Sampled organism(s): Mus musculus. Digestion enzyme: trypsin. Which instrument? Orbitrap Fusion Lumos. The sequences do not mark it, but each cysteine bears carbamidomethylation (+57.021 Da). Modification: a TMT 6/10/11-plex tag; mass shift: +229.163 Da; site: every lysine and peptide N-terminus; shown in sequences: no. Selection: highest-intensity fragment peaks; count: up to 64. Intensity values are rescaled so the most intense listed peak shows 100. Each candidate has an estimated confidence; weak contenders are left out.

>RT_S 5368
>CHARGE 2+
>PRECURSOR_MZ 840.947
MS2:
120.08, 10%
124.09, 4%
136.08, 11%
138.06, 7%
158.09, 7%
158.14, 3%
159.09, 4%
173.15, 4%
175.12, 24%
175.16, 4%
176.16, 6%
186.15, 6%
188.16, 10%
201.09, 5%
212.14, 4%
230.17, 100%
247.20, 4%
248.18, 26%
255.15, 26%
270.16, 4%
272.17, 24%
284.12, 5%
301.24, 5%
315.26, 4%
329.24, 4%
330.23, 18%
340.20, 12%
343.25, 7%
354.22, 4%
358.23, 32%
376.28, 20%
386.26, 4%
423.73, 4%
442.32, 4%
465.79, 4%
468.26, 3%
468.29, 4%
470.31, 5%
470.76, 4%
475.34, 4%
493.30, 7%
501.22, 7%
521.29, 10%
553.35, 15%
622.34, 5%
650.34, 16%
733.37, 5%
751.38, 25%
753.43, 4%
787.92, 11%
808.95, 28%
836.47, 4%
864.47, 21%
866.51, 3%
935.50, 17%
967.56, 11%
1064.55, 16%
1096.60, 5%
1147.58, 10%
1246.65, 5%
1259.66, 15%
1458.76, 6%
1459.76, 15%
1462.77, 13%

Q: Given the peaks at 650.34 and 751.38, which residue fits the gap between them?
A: The separation is 101.04, consistent with threonine (T) at residue mass 101.05.

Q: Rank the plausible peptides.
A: QYETLAEM(+15.99)VVPR (99%)

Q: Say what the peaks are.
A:
y1 +R: 175.12
y2 +P: 272.17
y4 +VV: 470.31
b1 +Q: 358.23
b2 +Y: 521.29
b3 +E: 650.34
b4 +T: 751.38
b5 +L: 864.47
b6 +A: 935.50
b7 +E: 1064.55
y1-NH3: 158.09
y2-NH3: 255.15
y3-NH3: 354.22
y5-CH4SO: 553.35
y7-CH4SO: 753.43
y8-CH4SO: 866.51
y9-CH4SO: 967.56
y10-CH4SO: 1096.60
y11-CH4SO: 1259.66
b4-H2O: 733.37
b8-CH4SO: 1147.58
b9-CH4SO: 1246.65
a1: 330.23
a2: 493.30
a3: 622.34
a5: 836.47
prec-CH4SO++: 808.95
immonium Y: 136.08
whole tag: 230.17